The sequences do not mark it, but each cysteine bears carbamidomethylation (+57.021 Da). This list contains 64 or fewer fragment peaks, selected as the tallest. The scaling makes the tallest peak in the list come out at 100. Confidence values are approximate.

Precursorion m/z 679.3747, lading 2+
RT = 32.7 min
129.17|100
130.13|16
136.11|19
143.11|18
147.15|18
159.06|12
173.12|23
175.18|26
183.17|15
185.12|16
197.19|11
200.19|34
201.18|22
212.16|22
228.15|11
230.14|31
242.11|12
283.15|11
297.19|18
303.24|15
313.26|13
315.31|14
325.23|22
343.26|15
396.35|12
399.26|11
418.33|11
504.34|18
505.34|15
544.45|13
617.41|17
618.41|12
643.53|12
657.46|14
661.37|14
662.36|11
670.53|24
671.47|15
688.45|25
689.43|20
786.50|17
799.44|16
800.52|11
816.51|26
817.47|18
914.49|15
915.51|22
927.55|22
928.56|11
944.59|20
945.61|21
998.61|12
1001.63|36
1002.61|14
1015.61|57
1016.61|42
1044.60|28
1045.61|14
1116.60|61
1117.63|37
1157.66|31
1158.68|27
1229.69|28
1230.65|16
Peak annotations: 147.15 = y1, 303.24 = y3, 504.34 = y5, 617.41 = y6, 688.45 = y7, 816.51 = y8, 944.59 = y9, 1015.61 = y10, 143.11 = b2, 230.14 = b3, 343.26 = b4, 129.17 = y1-H2O, 228.15 = y2-H2O, 399.26 = y4-H2O, 799.44 = y8-NH3, 927.55 = y9-NH3, 998.61 = y10-NH3, 212.16 = b3-H2O, 325.23 = b4-H2O, 396.35 = b5-H2O, 315.31 = a4, 928.56 = y9-NH3+i, 1016.61 = y10+i
Candidates:
1) AASIAQQALSNGVK (confidence 99%)
Mods: none
Formula: C57H100N18O20
Error: -0.9 ppm
Share of listed intensity explained: 41%
Cleavages seen: 10 of 13
Source protein: Aconitate hydratase, mitochondrial (A0A913X5C2)
Protein's organism: Exaiptasia diaphana
Observed mass: 1356.735 Da
Stretches of unproven order: S10-N11, G12-V13

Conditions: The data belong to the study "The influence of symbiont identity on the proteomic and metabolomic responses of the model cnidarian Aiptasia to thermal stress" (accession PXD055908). The sample was sourced from Exaiptasia diaphana. The sample: material: host tissue fraction (symbionts removed). Proteolysis was carried out with trypsin. Data were collected with HCD fragmentation on Orbitrap Fusion Lumos. Expect fragment mass errors of up to 0.5 m/z.